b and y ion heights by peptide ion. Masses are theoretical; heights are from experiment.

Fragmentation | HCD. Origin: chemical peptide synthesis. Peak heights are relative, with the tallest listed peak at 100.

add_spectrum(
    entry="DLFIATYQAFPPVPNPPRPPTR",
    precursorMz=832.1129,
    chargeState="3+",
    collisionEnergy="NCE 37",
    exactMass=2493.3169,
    productMz=[175.119,229.118,373.219,376.187,410.743,467.764,470.272,489.271,516.291,560.308,565.825,614.352,661.356,662.878,723.426,736.412,771.931,820.479,835.960,917.492,968.015,1003.534,1023.515,1031.574,1060.076,1130.643,1133.610,1227.696,1324.748],
    I=[12,40,1,41,11,1,18,7,38,4,3,14,2,100,2,23,19,10,14,16,16,23,1,18,6,2,3,7,8],
    ion=["y(1)","b(2)","y(3)","b(3)","y(7)++","y(8)++","y(4)","b(4)","y(9)++","b(5)","y(10)++","y(11)++","b(6)","y(12)++","y(6)","y(13)++","y(14)++","y(7)","y(15)++","y(16)++","y(17)++","y(18)++","b(9)","y(9)","y(19)++","y(10)","y(20)++","y(11)","y(12)"]
)

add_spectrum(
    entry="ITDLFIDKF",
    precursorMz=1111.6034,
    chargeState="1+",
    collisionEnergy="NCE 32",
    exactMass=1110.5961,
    productMz=[215.139,294.181,330.166,409.208,443.250,522.292,590.318,669.361,703.403,782.445,998.519],
    I=[8,16,100,17,36,12,31,13,4,4,2],
    ion=["b(2)","y(2)","b(3)","y(3)","b(4)","y(4)","b(5)","y(5)","b(6)","y(6)","y(8)"]
)

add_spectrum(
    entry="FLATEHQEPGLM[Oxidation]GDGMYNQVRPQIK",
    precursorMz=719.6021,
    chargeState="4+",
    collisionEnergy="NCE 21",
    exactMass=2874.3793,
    productMz=[261.160,332.197,478.727,551.601,555.764,589.296,612.306,640.654,667.356,685.824,714.335,724.869,753.380,815.055,826.898,827.405,848.737,872.416,872.737,910.111,911.951,956.447,960.477,1110.521,1223.605],
    I=[25,6,3,16,9,6,16,53,9,12,12,6,44,3,44,38,12,78,100,6,6,25,6,6,6],
    ion=["b(2)","b(3)","b(8)++","y(14)+++","b(10)++","y(15)+++","b(11)++","y(17)+++","y(11)++","b(12)++","b(13)++","y(12)++","y(13)++","y(21)+++","y(14)++","b(7)","y(22)+++","y(23)+++","b(23)+++","y(24)+++","y(16)++","b(8)","y(17)++","b(10)","b(11)"]
)

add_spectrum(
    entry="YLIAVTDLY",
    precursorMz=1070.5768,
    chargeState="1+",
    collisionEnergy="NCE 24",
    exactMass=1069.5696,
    productMz=[277.155,295.165,390.239,410.192,461.276,511.240,560.344,610.308,661.392,681.345,776.419,794.429,889.503],
    I=[6,1,12,1,39,5,61,15,23,13,100,7,85],
    ion=["b(2)","y(2)","b(3)","y(3)","b(4)","y(4)","b(5)","y(5)","b(6)","y(6)","b(7)","y(7)","b(8)"]
)

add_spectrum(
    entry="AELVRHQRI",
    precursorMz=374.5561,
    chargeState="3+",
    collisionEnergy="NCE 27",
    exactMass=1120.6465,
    productMz=[201.087,355.214,404.749,416.262,461.291,525.812,553.320],
    I=[11,4,59,2,100,54,4],
    ion=["b(2)","y(5)++","y(6)++","y(3)","y(7)++","y(8)++","y(4)"]
)

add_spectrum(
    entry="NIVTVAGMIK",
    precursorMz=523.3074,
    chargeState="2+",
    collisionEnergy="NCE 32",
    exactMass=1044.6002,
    productMz=[147.113,228.134,260.197,327.203,391.237,428.250,448.259,519.296,618.364,719.412,818.480],
    I=[4,44,5,10,3,3,9,18,13,52,100],
    ion=["y(1)","b(2)","y(2)","b(3)","y(3)","b(4)","y(4)","y(5)","y(6)","y(7)","y(8)"]
)

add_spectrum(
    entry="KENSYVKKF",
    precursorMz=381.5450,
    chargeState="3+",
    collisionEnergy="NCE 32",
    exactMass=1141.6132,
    productMz=[166.086,258.145,261.176,294.181,342.708,372.188,386.224,422.276,425.227,443.245,459.220,507.766,521.345,622.283,684.408,721.352,771.440,849.446],
    I=[31,6,8,100,6,12,8,69,4,6,25,10,40,8,10,6,8,8],
    ion=["y(1)","b(2)","y(4)++","y(2)","y(5)++","b(3)","y(6)++","y(3)","b(7)++","y(7)++","b(4)","y(8)++","y(4)","b(5)","y(5)","b(6)","y(6)","b(7)"]
)

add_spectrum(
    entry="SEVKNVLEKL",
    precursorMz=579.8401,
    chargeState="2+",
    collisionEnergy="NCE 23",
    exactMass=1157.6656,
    productMz=[132.102,217.082,260.197,316.150,389.239,422.269,444.245,471.803,502.324,514.293,558.288,601.392,657.357,715.435,770.441,843.530,899.483,942.598],
    I=[4,36,50,10,14,6,5,88,13,20,5,5,19,24,35,32,100,19],
    ion=["y(1)","b(2)","y(2)","b(3)","y(3)","y(7)++","b(4)","y(8)++","y(4)","b(9)++","b(5)","y(5)","b(6)","y(6)","b(7)","y(7)","b(8)","y(8)"]
)

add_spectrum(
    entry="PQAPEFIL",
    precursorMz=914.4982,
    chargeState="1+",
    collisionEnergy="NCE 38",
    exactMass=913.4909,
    productMz=[226.119,245.186,297.156,392.254,394.208,523.251,618.350,670.320],
    I=[100,6,55,2,3,6,5,5],
    ion=["b(2)","y(2)","b(3)","y(3)","b(4)","b(5)","y(5)","b(6)"]
)

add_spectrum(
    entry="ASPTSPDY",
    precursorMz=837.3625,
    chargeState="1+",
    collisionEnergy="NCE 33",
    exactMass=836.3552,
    productMz=[159.076,182.081,256.129,297.108,357.177,394.161,444.209,481.193,679.293,766.325],
    I=[1,2,2,14,3,100,6,30,33,2],
    ion=["b(2)","y(1)","b(3)","y(2)","b(4)","y(3)","b(5)","y(4)","y(6)","y(7)"]
)

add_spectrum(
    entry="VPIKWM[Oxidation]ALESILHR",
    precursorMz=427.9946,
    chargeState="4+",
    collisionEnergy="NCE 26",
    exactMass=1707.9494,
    productMz=[156.593,175.119,197.128,213.135,269.677,312.178,313.193,377.714,425.262,434.256,467.255,469.775,504.950,537.301,538.346,542.797,543.292,586.313,625.378,636.332,700.379,754.421,756.921,867.505,938.542,1085.577],
    I=[4,17,8,19,4,54,12,6,100,6,12,6,21,85,13,2,2,2,52,15,37,52,13,10,8,2],
    ion=["y(2)++","y(1)","b(2)","y(3)++","y(4)++","y(2)","y(5)++","y(6)++","y(3)","y(7)++","y(11)+++","y(8)++","y(12)+++","y(13)+++","y(4)","b(9)++","y(9)++","b(10)++","y(5)","y(10)++","y(11)++","y(6)","y(12)++","y(7)","y(8)","y(9)"]
)

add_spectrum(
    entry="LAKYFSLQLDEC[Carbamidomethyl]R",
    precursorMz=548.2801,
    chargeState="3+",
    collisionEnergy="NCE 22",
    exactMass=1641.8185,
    productMz=[175.119,185.128,290.113,313.223,335.150,346.655,355.697,410.685,412.239,464.192,467.227,476.269,532.811,579.219,584.277,590.324,623.355,665.808,692.303,710.387,729.856,765.375,820.362,823.471,951.530],
    I=[2,11,4,4,9,22,3,24,11,19,5,50,10,87,2,5,8,2,100,24,21,14,31,29,23],
    ion=["y(1)","b(2)","y(4)++","b(3)","y(2)","y(5)++","b(6)++","y(6)++","b(7)++","y(3)","y(7)++","b(8)++","b(9)++","y(4)","y(9)++","b(10)++","b(5)","y(10)++","y(5)","b(6)","y(11)++","y(12)++","y(6)","b(7)","b(8)"]
)

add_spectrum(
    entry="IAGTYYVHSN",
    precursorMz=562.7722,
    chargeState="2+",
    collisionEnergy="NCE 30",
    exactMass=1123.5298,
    productMz=[133.061,185.128,220.093,242.150,343.198,357.152,391.677,442.201,456.220,619.283,782.347,883.394,940.416,1011.453],
    I=[3,82,4,20,9,81,7,4,24,32,40,14,100,62],
    ion=["y(1)","b(2)","y(2)","b(3)","b(4)","y(3)","y(6)++","y(7)++","y(4)","y(5)","y(6)","y(7)","y(8)","y(9)"]
)